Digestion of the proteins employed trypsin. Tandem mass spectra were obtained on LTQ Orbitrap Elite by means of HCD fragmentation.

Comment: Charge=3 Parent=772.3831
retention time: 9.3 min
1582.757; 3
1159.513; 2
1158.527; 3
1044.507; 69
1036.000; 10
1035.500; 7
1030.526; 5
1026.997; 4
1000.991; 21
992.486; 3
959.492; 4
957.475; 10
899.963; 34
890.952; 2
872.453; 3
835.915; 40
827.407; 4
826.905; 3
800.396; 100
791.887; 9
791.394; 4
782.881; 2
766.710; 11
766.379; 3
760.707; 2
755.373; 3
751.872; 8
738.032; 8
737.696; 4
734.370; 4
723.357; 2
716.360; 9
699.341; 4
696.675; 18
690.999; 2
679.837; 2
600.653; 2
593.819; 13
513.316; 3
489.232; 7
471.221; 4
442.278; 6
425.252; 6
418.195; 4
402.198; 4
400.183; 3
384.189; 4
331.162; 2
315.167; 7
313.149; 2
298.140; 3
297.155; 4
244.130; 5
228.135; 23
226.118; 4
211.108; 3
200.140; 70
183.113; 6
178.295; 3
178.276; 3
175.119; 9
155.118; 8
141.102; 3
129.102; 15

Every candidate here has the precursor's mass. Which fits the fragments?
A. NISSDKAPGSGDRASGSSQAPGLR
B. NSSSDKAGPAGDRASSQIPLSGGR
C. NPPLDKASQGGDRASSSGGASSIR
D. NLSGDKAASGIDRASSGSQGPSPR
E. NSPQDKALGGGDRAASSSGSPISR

NISSDKAPGSGDRASGSSQAPGLR, labeled A. Matched b and y ions stand at 19 for A, 1 for B, 3 for C, 5 for D and 1 for E.

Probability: 99%
Ion assignments: {"y_1+": 175.119, "y_4+": 442.278, "y_5+": 513.316, "y_9+": 872.453, "y_10+": 959.492, "y_11+": 1030.526, "y_12++": 593.819, "y_14++": 679.837, "y_15++": 723.357, "y_16++": 751.872, "y_17++": 800.396, "y_18++": 835.915, "y_19++": 899.963, "y_21++": 1000.991, "y_22++": 1044.507, "y_22+++": 696.675, "y_23+++": 734.370, "b_2+": 228.135, "b_3+": 315.167, "b_4+": 402.198, "b_7+": 716.360, "y_4-NH3+": 425.252, "y_17-NH3+": 1582.757, "y_17-H2O++": 791.394, "y_17-NH3++": 791.887, "y_18-H2O++": 826.905, "y_18-NH3++": 827.407, "y_19-H2O++": 890.952, "y_21-NH3++": 992.486, "y_22-H2O++": 1035.500, "y_22-NH3++": 1036.000, "b_2-NH3+": 211.108, "b_3-H2O+": 297.155, "b_3-NH3+": 298.140, "b_4-H2O+": 384.189, "a_2+": 200.140, "p-H2O+++": 766.379, "p-NH3+++": 766.710, "internal APG": 226.118, "internal DK": 244.130, "internal APGS": 313.149, "internal SDK": 331.162, "internal SSDK": 418.195}